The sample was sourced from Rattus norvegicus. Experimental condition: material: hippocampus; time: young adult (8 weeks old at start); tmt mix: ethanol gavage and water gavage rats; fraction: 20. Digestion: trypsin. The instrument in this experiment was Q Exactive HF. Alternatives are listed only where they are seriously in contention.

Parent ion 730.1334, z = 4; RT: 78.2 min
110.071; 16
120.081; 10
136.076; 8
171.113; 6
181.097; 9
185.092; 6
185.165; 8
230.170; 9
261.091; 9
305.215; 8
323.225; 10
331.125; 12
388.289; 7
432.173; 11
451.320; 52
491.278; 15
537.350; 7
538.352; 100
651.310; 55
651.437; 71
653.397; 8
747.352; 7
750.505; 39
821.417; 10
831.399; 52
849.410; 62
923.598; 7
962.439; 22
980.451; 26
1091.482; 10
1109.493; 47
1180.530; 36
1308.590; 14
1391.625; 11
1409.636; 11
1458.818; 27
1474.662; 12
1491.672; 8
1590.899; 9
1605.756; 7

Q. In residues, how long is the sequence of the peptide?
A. 21 residues long.

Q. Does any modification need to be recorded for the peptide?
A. Yes. On the peptide: a TMTpro tag on the N-terminus, carbamidomethylation on C3 and a TMTpro tag on K21.

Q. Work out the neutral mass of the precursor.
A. Using (m/z − 1.00728) × 4, the mass is 2916.504 Da.

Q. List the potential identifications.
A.
1. [TMTpro]-ADC[Carbamidomethyl]PTMEAQTTLTTNDIVISK[TMTpro] (prob. 0.99)

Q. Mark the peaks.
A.
y2+ 538.35
y3+ 651.44
b5+ 849.41
b3+ 651.31
b5-H2O+ 831.40
y1+ 451.32
b7+ 1109.49
y4+ 750.51
b8+ 1180.53
b6+ 980.45
b6-H2O+ 962.44
b2+ 491.28
b9+ 1308.59
int TND 331.13
b10+ 1409.64
int TTND 432.17
b10-H2O+ 1391.63
b7-H2O+ 1091.48
a5+ 821.42
int ME 261.09
cleaved tag 305.22
b12-H2O+ 1605.76

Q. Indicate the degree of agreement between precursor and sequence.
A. theoretical_mz=730.1340; error=-0.8 ppm.

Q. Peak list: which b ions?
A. b2, b3, b5, b6, b7, b8, b9 and b10.

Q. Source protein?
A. Protein Red (Ik, Q66HG8), residues 261 to 281 (other genes whose proteins hold it: 1).

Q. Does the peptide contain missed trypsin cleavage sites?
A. No missed cleavages.